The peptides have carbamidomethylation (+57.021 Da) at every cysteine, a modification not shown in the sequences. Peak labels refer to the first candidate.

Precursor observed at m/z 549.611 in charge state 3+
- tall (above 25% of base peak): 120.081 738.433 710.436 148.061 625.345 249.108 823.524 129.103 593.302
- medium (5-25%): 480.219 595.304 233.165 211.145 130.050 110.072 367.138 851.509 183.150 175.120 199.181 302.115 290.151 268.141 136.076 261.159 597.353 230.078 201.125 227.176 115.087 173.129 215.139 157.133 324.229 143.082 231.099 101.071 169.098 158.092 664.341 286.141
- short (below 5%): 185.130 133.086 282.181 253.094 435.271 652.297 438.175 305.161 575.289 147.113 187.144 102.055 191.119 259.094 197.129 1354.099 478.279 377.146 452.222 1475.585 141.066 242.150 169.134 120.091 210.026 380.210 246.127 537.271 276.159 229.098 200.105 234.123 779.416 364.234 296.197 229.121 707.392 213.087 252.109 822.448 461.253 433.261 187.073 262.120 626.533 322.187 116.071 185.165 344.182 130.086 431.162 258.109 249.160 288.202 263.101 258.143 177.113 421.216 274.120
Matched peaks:
148.061 y1
276.159 y2
537.271 y4
652.297 y5
252.109 b3
367.138 b4
480.219 b5
593.302 b6
130.050 y1-H2O
258.143 y2-H2O
575.289 b6-H2O
380.210 b8-H2O^2+
290.151 internal-AAF
377.146 internal-FDN
102.055 E immonium
110.072 H immonium
120.081 F immonium
Peptide matches:
1. GGHDIILAAFDNFKE, 99%
Formula: C75H111N19O23
Theoretical neutral mass: 1645.8100 Da
Explained intensity: 29%
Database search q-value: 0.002
From protein: Formin-like protein 1 (Fmnl1, Q9JL26)
Organism: Mus musculus
Measured neutral mass: 1645.811 Da
Termini: one end was not made by the enzyme
Order taken from the database: G1-H3, L7-F10, N12-F13

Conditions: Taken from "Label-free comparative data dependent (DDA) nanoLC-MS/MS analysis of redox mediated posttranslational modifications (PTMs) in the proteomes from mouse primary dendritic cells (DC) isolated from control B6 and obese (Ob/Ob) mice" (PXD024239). Sample: Mus musculus. Protease used: trypsin. Spectrometer: Q Exactive HF.